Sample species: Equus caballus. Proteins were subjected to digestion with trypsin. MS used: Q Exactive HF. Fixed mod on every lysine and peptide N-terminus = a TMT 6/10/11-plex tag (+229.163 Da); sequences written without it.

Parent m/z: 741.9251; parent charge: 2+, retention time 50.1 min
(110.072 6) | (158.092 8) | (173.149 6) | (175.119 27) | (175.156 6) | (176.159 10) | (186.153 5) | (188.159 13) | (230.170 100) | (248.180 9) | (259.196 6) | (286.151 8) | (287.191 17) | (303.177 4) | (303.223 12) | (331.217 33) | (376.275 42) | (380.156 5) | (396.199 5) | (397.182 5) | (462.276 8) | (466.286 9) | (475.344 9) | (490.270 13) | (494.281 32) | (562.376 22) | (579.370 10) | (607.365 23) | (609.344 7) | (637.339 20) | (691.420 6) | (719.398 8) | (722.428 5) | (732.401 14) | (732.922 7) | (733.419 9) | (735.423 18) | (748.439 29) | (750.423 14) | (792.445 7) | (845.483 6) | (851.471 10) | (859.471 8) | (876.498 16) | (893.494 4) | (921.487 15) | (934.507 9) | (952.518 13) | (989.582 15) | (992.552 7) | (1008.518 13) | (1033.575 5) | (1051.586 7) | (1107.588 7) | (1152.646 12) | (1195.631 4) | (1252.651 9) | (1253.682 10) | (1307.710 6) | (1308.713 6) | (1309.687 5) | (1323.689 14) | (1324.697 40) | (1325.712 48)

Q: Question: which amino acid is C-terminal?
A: Lysine [K].

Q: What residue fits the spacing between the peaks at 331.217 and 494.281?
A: Gap of 163.064 observed, consistent with residue mass 163.063 for tyrosine (Y).

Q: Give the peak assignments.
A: 376.275 is y1 +K; 475.344 is y2 +V; 562.376 is y3 +S; 691.420 is y4 +E; 748.439 is y5 +G; 876.498 is y6 +Q; 989.582 is y7 +L; 1152.646 is y8 +Y; 331.217 is b1 +T; 494.281 is b2 +Y; 607.365 is b3 +L; 735.423 is b4 +Q; 792.445 is b5 +G; 921.487 is b6 +E; 1008.518 is b7 +S; 1107.588 is b8 +V; 859.471 is y6-17; 303.223 is a1; 466.286 is a2; 579.370 is a3; 893.494 is a6; 732.922 is precursor-18^2+; 733.419 is precursor-17^2+; 230.170 is intact tag

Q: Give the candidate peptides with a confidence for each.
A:
1. TYLQGESVK (0.99)